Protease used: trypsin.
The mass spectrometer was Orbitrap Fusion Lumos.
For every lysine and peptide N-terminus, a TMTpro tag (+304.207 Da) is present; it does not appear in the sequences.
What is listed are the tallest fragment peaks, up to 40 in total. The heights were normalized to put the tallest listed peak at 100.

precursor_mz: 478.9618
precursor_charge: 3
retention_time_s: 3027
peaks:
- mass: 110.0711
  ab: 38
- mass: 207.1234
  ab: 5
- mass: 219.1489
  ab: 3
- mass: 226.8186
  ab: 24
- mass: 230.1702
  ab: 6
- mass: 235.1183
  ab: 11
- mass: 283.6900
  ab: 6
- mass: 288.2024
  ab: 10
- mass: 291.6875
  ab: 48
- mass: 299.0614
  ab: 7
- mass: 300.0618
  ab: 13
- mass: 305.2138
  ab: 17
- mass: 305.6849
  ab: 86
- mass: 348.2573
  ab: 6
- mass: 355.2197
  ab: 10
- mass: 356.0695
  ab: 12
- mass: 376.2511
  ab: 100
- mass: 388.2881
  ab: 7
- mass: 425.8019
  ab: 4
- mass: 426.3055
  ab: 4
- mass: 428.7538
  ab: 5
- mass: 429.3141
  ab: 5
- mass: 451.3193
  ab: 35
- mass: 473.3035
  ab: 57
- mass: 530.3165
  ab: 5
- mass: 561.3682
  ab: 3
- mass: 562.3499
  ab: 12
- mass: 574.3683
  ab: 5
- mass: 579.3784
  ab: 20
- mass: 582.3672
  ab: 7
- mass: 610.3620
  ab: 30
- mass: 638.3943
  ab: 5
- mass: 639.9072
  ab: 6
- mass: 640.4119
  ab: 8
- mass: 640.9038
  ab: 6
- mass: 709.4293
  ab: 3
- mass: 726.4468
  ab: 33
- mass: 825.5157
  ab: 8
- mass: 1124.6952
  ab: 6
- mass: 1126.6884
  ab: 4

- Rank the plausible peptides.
  APHVFQK
Confidence: 0.99

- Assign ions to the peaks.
  110.0711 (immonium H); 207.1234 (internal PH-CO); 235.1183 (internal PH); 305.2138 (cleaved tag); 305.6849 (b(3)++); 348.2573 (a(1)); 355.2197 (b(4)++); 376.2511 (b(1)); 428.7538 (b(5)++); 451.3193 (y(1)); 473.3035 (b(2)); 530.3165 (y(6)++); 561.3682 (y(2)-H2O); 562.3499 (y(2)-NH3); 579.3784 (y(2)); 582.3672 (a(3)); 610.3620 (b(3)); 709.4293 (b(4)); 726.4468 (y(3)); 825.5157 (y(4))

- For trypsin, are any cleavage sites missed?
  None present.

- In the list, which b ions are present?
  b1, b2, b3, b4 and b5.